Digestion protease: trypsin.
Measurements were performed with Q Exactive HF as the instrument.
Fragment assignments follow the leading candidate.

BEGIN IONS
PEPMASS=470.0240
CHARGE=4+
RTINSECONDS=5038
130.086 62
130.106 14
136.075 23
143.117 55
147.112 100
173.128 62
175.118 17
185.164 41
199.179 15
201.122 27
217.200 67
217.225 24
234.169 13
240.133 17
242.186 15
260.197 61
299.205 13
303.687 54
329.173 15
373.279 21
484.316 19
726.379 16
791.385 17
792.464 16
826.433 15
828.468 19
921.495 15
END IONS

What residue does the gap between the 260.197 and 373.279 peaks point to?
Gap 113.082: leucine or isoleucine (L/I), residue mass 113.084.

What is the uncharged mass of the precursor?
1876.067 Da, which is the difference m/z − 1.00728 multiplied by 4.

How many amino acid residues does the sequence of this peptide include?
Residues: 17.

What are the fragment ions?
mz,ion
147.112,y1
260.197,y2
373.279,y3
792.464,y7
921.495,y8
242.186,b2
299.205,b3
828.468,b8
130.086,y1-NH3
484.316,y4-NH3
173.128,int. SI-CO
201.122,int. SI

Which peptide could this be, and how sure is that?
LKGLTDSIKEFGSQILK
P(correct): 99%

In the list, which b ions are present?
b2, b3 and b8.

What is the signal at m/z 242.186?
The ion b2 accounts for m/z 242.186: the first 2 residues (LK), charge 1+.

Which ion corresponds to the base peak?
The peak at m/z 147.112 comes from y1, that is, the last residue (K), charge 1+.

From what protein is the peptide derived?
CRISPR-associated endonuclease Cas9 (cas9, Q8DTE3), residues 781 to 797.